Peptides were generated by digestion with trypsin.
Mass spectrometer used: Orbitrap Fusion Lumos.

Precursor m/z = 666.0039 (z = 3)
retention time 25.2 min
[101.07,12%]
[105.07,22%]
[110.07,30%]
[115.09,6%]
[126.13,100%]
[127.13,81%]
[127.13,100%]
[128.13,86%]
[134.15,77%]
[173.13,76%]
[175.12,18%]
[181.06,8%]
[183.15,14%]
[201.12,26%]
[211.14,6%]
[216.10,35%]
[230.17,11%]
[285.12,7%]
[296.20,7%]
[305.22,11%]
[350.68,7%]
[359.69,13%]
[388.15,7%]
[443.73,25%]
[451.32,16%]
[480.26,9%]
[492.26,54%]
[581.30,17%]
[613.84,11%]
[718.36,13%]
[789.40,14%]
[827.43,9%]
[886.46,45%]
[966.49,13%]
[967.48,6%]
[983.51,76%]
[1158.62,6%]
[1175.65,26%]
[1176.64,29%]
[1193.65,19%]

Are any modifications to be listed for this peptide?
No modifications to list.

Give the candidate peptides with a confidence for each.
SLSQSQGDPLPPAHTGTFR
Confidence: confident, 99%

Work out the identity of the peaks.
immonium Q at 101.07; immonium H at 110.07; a2 at 173.13; y1 at 175.12; int. PL-CO at 183.15; b2 at 201.12; int. PL at 211.14; int. SQ at 216.10; y6-H2O++ at 350.68; y6++ at 359.69; int. SQGD at 388.15; y8++ at 443.73; y4 at 480.26; y9++ at 492.26; y5 at 581.30; y6 at 718.36; y7 at 789.40; y8 at 886.46; y9-NH3 at 966.49; y9 at 983.51; y11-H2O at 1175.65; y11 at 1193.65

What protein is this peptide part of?
Catenin delta-2 (Ctnnd2, O35927), residues 433 to 451.

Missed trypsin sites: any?
No.

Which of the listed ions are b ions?
b2.